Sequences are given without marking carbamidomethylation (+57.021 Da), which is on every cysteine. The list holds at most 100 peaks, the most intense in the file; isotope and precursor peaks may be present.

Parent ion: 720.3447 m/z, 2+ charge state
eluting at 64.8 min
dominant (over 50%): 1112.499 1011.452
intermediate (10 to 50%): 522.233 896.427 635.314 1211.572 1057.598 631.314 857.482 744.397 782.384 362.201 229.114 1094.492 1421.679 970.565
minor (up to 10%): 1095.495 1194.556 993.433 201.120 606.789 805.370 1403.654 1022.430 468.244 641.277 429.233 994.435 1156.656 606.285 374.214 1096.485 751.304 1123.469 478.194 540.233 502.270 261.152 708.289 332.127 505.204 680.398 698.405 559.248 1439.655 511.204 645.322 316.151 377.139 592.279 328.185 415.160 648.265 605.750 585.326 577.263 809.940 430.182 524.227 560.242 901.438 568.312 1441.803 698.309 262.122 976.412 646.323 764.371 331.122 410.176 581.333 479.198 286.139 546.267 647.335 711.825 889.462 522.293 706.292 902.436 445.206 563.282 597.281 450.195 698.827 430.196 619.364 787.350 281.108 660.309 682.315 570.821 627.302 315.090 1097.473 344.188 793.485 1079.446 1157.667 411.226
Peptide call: DIVTDNFLCTGGK [high]
Elemental formula: C61H98N16O22S
Share of listed intensity explained: 60%
Backbone bonds with an ion: 9 of 12
Observed mass: 1438.675 Da
Order not fixed by the main ion series: D1-I2, G11-K13
Fragment assignments: 201.120 -> a2; 229.114 -> b2; 261.152 -> y3; 316.151 -> internal VTD; 328.185 -> b3; 331.122 -> internal TDN; 344.188 -> y4-H2O; 362.201 -> y4; 411.226 -> b4-H2O; 429.233 -> b4; 478.194 -> internal TDNF; 479.198 -> internal TDNF 13C; 505.204 -> y5-NH3; 522.233 -> y5; 597.281 -> y11-H2O 2+; 606.285 -> y11 2+; 635.314 -> y6; 641.277 -> b6-NH3; 711.825 -> precursor-NH3 2+; 764.371 -> y7-H2O; 782.384 -> y7; 787.350 -> b7-H2O; 805.370 -> b7; 896.427 -> y8; 993.433 -> y9-H2O; 994.435 -> y9-H2O 13C; 1011.452 -> y9; 1094.492 -> y10-H2O; 1095.495 -> y10-H2O 13C; 1112.499 -> y10; 1211.572 -> y11

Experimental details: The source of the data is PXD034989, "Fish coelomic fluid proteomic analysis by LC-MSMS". Protease for the digest: trypsin. Note that the instrument was timsTOF Pro.